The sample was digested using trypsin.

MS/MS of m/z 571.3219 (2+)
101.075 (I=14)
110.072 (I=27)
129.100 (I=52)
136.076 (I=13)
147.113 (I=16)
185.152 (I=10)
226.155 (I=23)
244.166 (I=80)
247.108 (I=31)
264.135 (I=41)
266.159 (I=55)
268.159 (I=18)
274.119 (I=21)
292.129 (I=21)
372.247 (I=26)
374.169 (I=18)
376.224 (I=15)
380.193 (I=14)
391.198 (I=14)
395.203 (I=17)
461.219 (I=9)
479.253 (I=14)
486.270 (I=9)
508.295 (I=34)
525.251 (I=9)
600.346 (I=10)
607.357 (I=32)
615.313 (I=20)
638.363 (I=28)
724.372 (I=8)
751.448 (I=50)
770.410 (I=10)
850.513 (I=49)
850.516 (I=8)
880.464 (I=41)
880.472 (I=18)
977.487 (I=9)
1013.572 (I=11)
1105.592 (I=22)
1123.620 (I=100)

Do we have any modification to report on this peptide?
No, there is none to report.

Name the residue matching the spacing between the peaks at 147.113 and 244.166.
Measured gap 97.053 versus residue mass 97.053: a match to proline (P).

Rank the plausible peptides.
QYVLEHKPK
Estimated confidence: confident
Also possible: none close

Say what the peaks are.
110.072 imm(H), 136.076 imm(Y), 147.113 y1, 226.155 y2-H2O, 244.166 y2, 264.135 a2, 266.159 int(HK), 274.119 b2-H2O, 292.129 b2, 374.169 b3-NH3, 376.224 y6++, 380.193 int(LEH), 391.198 b3, 395.203 int(EHK), 486.270 b4-H2O, 615.313 b5-H2O, 638.363 y5, 751.448 y6, 850.516 y7, 880.464 b7-H2O, 1013.572 y8

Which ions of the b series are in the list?
b2 and b3.

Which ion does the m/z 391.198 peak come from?
m/z 391.198 represents b3, namely the first 3 residues (QYV), charge 1+.

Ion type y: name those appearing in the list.
y1, y2, y5, y6, y7 and y8.